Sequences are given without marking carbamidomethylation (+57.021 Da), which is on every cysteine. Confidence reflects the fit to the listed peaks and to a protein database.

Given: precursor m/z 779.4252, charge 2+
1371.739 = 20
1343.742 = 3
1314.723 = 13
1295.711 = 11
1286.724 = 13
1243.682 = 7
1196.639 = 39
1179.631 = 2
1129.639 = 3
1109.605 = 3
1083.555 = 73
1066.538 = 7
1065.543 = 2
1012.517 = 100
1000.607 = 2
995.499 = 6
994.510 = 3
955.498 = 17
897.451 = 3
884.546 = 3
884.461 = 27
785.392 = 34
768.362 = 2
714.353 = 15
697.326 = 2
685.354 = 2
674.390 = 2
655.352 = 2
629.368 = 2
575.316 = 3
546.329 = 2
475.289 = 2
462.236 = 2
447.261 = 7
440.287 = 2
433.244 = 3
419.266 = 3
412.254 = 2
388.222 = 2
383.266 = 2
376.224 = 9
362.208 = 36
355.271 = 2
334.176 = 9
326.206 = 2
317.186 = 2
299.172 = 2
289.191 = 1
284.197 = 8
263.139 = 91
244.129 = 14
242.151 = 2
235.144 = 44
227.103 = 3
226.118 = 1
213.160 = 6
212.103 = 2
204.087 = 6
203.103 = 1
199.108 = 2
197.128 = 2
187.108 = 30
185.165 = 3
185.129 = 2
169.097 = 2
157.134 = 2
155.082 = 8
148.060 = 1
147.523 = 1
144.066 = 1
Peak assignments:
mz,ion
187.108,y_2 +PA
244.129,y_3 +G
714.353,y_7
785.392,y_8 +A
884.461,y_9 +V
955.498,y_10 +A
1012.517,y_11 +G
1083.555,y_12 +A
1196.639,y_13 +L
1295.711,y_14 +V
263.139,b_2 +VY
362.208,b_3 +V
475.289,b_4 +L
546.329,b_5 +A
674.390,b_7 +GA
1129.639,b_11
1243.682,b_12 +N
1314.723,b_13 +A
1371.739,b_14 +G
169.097,y_2-H2O
226.118,y_3-H2O
697.326,y_7-NH3
768.362,y_8-NH3
994.510,y_11-H2O
995.499,y_11-NH3
1065.543,y_12-H2O
1066.538,y_12-NH3
235.144,a_2
1286.724,a_13
1343.742,a_14
155.082,int(GP)
157.134,int(LA-CO)
185.129,int(LA)
185.165,int(VL-CO)
213.160,int(VL)
242.151,int(LAG)
284.197,int(VLA)
299.172,int(AGAV)
376.224,int(YVL)
447.261,int(YVLA)
Suggested sequence: VYVLAGAVARENAGPA
P(correct): 99%
Other candidates: n/a
Modified residues: none
Monoisotopic mass: 1556.8311 Da
Mass error: +3.1 ppm
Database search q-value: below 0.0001
Source protein: High affinity cationic amino acid transporter 1 (Slc7a1, Q09143)
Protein positions: 50-65
Taxon: Mus musculus
Order not fixed by the main ion series: V1-Y2, R10-E11, P15-A16

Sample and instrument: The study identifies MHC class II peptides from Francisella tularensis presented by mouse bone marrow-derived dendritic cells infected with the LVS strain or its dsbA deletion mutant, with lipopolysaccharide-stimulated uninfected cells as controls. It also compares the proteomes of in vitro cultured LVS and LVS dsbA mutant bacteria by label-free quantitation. Measurement was carried out with no protease digestion. Instrument: Q Exactive.